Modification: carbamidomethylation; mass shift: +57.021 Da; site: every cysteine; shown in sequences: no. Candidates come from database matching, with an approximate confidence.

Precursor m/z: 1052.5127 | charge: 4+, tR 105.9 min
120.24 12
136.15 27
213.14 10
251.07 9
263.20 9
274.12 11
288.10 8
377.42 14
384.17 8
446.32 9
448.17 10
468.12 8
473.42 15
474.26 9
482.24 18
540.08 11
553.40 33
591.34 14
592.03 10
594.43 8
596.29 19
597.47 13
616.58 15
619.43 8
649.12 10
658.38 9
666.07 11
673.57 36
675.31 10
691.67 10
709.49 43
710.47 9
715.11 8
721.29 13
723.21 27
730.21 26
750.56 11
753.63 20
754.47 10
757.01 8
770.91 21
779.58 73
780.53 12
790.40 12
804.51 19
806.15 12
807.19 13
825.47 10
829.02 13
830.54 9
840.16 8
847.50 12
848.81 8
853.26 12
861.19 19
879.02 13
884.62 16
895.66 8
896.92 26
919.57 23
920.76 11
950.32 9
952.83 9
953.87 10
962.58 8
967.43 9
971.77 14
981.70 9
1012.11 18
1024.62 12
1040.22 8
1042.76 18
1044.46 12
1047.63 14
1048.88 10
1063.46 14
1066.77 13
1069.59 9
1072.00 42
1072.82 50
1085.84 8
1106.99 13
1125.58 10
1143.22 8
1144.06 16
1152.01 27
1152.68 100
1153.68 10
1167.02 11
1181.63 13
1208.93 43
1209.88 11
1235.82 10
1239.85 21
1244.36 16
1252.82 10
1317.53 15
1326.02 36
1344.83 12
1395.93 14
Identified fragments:
* 120.24 = imm F
* 136.15 = imm Y
* 288.10 = y2
* 377.42 = y7++
* 384.17 = b3
* 482.24 = y4
* 553.40 = y5
* 591.34 = b10++
* 596.29 = b5
* 709.49 = b6
* 710.47 = b6 iso1
* 730.21 = b12++
* 753.63 = y7
* 754.47 = y7 iso1
* 779.58 = b13++
* 861.19 = b14++
* 895.66 = y9
* 919.57 = b8
* 920.76 = b8 iso1
* 1024.62 = y10
* 1066.77 = b9
* 1072.00 = y21++
* 1152.01 = y22++
* 1152.68 = y11
* 1153.68 = y11 iso1
* 1181.63 = b10
* 1208.93 = y23++
* 1239.85 = y12
* 1244.36 = y24++
* 1326.02 = y25++
* 1344.83 = b11
* 1395.93 = y14
Peptide: LNRPDLPLFDYNVYAICSDGDLMEGVSQEAASIAGHLR - confident
Elemental formula: C183H284N50O60S2 | Monoisotopic mass: 4206.0150 Da | Precursor mass error: +1.6 ppm | Bonds covered: 22 of 37 | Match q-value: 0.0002 | Protein's organism: Methylorubrum extorquens | Neutral mass: 4206.022 Da

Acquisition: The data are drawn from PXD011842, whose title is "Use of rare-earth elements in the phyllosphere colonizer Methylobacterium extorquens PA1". The biological source of the sample is Methylorubrum extorquens PA1. Protease for the digest: trypsin. Mass spectrometer: Orbitrap Fusion. Fragmentation method: HCD. Fragment tolerance: 0.5 m/z.